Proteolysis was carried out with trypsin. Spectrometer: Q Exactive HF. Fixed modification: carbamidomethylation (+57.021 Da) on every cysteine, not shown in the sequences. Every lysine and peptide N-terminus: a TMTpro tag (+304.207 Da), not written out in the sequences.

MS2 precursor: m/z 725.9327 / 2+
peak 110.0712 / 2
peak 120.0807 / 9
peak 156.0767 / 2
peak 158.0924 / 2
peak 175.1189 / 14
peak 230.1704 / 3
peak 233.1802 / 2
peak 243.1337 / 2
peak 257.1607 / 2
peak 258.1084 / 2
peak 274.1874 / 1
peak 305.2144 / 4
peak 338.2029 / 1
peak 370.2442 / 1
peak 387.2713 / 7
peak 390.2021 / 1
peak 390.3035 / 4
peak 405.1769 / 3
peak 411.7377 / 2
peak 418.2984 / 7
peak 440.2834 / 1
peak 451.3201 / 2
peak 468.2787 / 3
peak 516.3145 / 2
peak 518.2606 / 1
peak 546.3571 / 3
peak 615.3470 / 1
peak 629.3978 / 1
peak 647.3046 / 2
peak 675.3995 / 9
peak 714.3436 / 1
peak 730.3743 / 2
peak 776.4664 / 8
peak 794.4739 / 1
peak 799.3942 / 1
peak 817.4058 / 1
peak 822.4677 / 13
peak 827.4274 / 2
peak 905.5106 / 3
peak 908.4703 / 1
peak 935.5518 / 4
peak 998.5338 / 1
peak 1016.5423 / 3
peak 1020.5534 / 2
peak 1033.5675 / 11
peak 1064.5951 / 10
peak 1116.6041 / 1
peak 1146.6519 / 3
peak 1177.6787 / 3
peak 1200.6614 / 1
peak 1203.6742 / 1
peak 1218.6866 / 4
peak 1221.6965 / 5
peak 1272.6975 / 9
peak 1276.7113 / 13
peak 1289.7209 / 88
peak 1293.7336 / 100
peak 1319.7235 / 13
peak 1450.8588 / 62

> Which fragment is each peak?
175.1189 y1+ | 274.1874 y2+ | 387.2713 y3+ | 516.3145 y4+ | 629.3978 y5+ | 776.4664 y6+ | 905.5106 y7+ | 1033.5675 y8+ | 418.2984 b1+ | 546.3571 b2+ | 675.3995 b3+ | 822.4677 b4+ | 935.5518 b5+ | 1064.5951 b6+ | 1177.6787 b7+ | 158.0924 y1-NH3+ | 257.1607 y2-NH3+ | 370.2442 y3-NH3+ | 1016.5423 y8-NH3+ | 390.3035 a1+ | 794.4739 a4+ | 1450.8588 prec+ | 390.2021 EFI internal | 405.1769 QEF internal | 518.2606 QEFI internal | 120.0807 immonium F | 305.2144 intact tag

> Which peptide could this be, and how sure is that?
1. IQEFIELVR (almost certain)